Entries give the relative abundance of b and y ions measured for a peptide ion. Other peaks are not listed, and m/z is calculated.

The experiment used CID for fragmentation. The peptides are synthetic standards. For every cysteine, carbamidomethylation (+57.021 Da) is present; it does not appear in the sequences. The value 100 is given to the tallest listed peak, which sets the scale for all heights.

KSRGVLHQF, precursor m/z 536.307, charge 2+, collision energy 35
166.086	2	y(1)+
294.145	8	y(2)+
372.235	4	b(3)+
389.738	14	b(7)++
429.257	2	b(4)+
431.204	18	y(3)+
453.767	100	b(8)++
472.259	15	y(8)++
528.325	19	b(5)+
544.288	2	y(4)+
641.409	12	b(6)+
700.378	2	y(6)+
778.468	31	b(7)+
906.527	1	b(8)+
943.511	3	y(8)+

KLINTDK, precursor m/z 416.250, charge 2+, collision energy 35
147.113	11	y(1)+
477.230	16	y(4)+
590.314	74	y(5)+
685.388	32	b(6)+
703.398	100	y(6)+

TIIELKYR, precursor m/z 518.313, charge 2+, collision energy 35
175.119	8	y(1)+
215.139	23	b(2)+
290.184	3	y(4)++
328.223	6	b(3)+
338.182	17	y(2)+
354.706	3	y(5)++
411.248	100	y(6)++
431.258	15	b(7)++
457.266	12	b(4)+
466.277	21	y(3)+
467.790	12	y(7)++
570.350	6	b(5)+
579.361	40	y(4)+
698.445	3	b(6)+
708.404	46	y(5)+
821.488	84	y(6)+
861.508	8	b(7)+

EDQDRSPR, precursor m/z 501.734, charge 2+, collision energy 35
175.119	6	y(1)+
258.156	9	y(4)++
359.204	12	y(3)+
373.135	6	b(3)+
437.212	6	y(7)++
488.162	100	b(4)+
644.263	3	b(5)+
873.417	6	y(7)+

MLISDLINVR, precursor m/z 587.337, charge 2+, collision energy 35
175.119	3	y(1)+
245.132	1	b(2)+
274.187	5	y(2)+
358.216	1	b(3)+
388.230	41	y(3)+
445.248	24	b(4)+
465.274	2	y(8)++
501.314	33	y(4)+
521.816	2	y(9)++
560.275	14	b(5)+
614.398	18	y(5)+
673.359	20	b(6)+
729.425	100	y(6)+
786.443	23	b(7)+
816.457	3	y(7)+
900.486	5	b(8)+
929.541	3	y(8)+
999.554	7	b(9)+

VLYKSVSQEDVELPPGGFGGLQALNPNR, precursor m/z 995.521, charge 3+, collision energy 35
386.215	3	y(3)+
500.258	5	y(4)+
593.820	1	y(11)++
613.342	2	y(5)+
624.827	2	b(11)++
684.379	3	y(6)+
689.348	4	b(12)++
690.419	2	b(6)+
699.368	2	y(14)++
745.891	2	b(13)++
747.894	100	y(15)++
794.417	2	b(14)++
804.436	7	y(16)++
812.437	3	y(7)+
842.943	2	b(15)++
868.958	3	y(17)++
871.454	2	b(16)++
899.965	3	b(17)++
905.509	7	b(8)+
918.492	2	y(18)++
925.521	2	y(8)+
973.499	8	b(18)++
976.005	1	y(19)++
982.543	3	y(9)+
1034.552	2	b(9)+
1039.564	3	y(10)+
1040.526	3	y(20)++
1087.062	2	b(21)++
1104.556	1	y(21)++
1148.072	3	y(22)++
1149.579	2	b(10)+
1151.092	2	b(22)++
1186.633	4	y(11)+
1197.606	1	y(23)++
1243.654	15	y(12)+
1248.647	2	b(11)+
1300.174	12	b(25)++
1300.676	4	y(13)+
1377.690	4	b(12)+
1397.728	2	y(14)+
1490.774	28	b(13)+
1494.781	9	y(15)+

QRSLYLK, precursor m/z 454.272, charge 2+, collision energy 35
147.113	20	y(1)+
243.145	3	b(4)++
260.197	15	y(2)+
285.167	3	b(2)+
324.677	2	b(5)++
372.199	5	b(3)+
381.219	3	b(6)++
390.242	3	y(6)++
423.260	13	y(3)+
485.283	12	b(4)+
536.344	7	y(4)+
623.376	6	y(5)+
648.346	61	b(5)+
761.430	100	b(6)+
779.477	11	y(6)+

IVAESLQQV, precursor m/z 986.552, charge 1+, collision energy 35
374.203	6	y(3)+
413.239	4	b(4)+
487.287	4	y(4)+
500.271	8	b(5)+
574.320	8	y(5)+
613.356	26	b(6)+
703.362	8	y(6)+
741.414	58	b(7)+
774.399	23	y(7)+
869.473	100	b(8)+

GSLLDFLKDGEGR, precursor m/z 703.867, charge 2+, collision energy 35
232.140	18	y(2)+
258.145	5	b(3)+
331.167	3	y(6)++
361.183	3	y(3)+
371.229	4	b(4)+
387.709	2	y(7)++
418.204	64	y(4)+
461.243	12	y(8)++
486.256	8	b(5)+
518.757	12	y(9)++
523.779	5	b(10)++
533.231	100	y(5)+
575.299	25	y(10)++
588.301	7	b(11)++
616.812	6	b(12)++
631.841	17	y(11)++
633.324	14	b(6)+
661.326	56	y(6)+
675.357	35	y(12)++
746.408	21	b(7)+
774.410	31	y(7)+
874.503	6	b(8)+
921.479	42	y(8)+
989.530	46	b(9)+
1036.506	41	y(9)+
1046.552	9	b(10)+
1149.590	8	y(10)+
1175.594	17	b(11)+
1232.616	3	b(12)+

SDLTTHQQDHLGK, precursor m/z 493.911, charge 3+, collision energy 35
203.066	15	b(2)+
204.134	3	y(2)+
227.642	1	y(4)++
316.150	4	b(3)+
317.218	2	y(3)+
413.214	1	y(7)++
417.198	4	b(4)+
454.277	5	y(4)+
456.215	2	b(8)++
481.744	11	y(8)++
532.268	24	y(9)++
569.304	2	y(5)+
582.791	54	y(10)++
638.799	2	b(11)++
639.333	100	y(11)++
655.305	1	b(6)+
667.310	4	b(12)++
697.363	21	y(6)+
825.421	2	y(7)+

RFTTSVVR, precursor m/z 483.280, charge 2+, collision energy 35
175.119	79	y(1)+
274.187	6	y(2)+
304.177	3	b(2)+
373.256	6	y(3)+
396.224	6	b(7)++
405.224	6	b(3)+
460.288	39	y(4)+
506.272	6	b(4)+
561.336	12	y(5)+
593.304	18	b(5)+
662.383	42	y(6)+
692.373	85	b(6)+
791.441	100	b(7)+
809.452	67	y(7)+